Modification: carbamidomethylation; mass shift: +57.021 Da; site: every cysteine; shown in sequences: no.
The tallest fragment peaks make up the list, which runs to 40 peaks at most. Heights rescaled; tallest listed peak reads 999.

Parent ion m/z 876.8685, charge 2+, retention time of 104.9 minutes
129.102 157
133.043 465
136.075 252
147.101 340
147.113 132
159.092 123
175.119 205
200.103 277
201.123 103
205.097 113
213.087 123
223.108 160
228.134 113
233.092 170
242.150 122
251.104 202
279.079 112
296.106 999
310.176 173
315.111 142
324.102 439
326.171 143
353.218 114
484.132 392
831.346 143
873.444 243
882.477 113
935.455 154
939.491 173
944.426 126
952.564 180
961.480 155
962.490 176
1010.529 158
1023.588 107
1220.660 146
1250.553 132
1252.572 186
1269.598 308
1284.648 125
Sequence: CYCPDIINYEDYK [secure]
Modifications: only the fixed ones
Chemical formula: C77H109N17O26S2
Monoisotopic mass: 1751.7171 Da
Explained intensity: 49%
Bonds covered: 5 of 12
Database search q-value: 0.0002
Protein: AAA+ ATPase domain-containing protein (CHLRE_16g685450v5, A0A2K3CUR8)
Species: Chlamydomonas reinhardtii
Neutral mass: 1751.722 Da
Fragment ions: y1-18 = 129.102; a1 = 133.043; imm Y = 136.075; y1 = 147.113; int(PD) = 213.087; int(IN) = 228.134; a2 = 296.106; y2 = 310.176; b2 = 324.102; int(PDI) = 326.171; b3 = 484.132; y6 = 831.346; y10-17 = 1252.572; y10 = 1269.598

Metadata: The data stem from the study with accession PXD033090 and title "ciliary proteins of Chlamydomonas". The specimen is from Chlamydomonas reinhardtii. Recorded for this sample: strain: 21gr (CC-1690, mt+); genotype: wild type; material: cilia. Digestion of the proteins employed trypsin. The instrument in this experiment was Q Exactive HF; ions were fragmented by HCD.